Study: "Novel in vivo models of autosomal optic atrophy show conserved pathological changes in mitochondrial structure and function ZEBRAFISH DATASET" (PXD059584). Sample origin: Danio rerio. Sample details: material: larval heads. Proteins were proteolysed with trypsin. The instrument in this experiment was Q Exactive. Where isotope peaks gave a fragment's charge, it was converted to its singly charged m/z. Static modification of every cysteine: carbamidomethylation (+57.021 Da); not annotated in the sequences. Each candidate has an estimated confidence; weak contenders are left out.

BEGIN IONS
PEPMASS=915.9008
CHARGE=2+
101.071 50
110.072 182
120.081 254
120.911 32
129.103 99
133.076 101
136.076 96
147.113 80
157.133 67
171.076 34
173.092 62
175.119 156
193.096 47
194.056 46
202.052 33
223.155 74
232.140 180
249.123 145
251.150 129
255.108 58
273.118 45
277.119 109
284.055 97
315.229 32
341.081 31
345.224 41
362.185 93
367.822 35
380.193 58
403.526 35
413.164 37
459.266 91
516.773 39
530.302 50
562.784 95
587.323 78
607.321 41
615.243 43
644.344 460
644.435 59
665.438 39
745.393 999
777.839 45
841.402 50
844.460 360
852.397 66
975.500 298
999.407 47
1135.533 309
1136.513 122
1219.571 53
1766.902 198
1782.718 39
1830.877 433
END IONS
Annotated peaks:
175.119 → y1 +R
232.140 → y2 +G
345.224 → y3 +L
459.266 → y4 +N
530.302 → y5 +A
587.323 → y6 +G
644.344 → y7 +G
745.393 → y8 +T
844.460 → y9 +V
975.500 → y10 +M
1135.533 → y11 +C
777.839 → y15++
277.119 → b2 +FE
249.123 → a2
255.108 → internal-TGN-H2O
273.118 → internal-TGN
120.081 → F immonium
Putative peptide: FETGNM(+15.99)CMVTGGANLGR
Probability: 99%
Monoisotopic mass: 1829.7859 Da; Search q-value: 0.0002; Order not shown by the fragments: F1-E2, T3-M6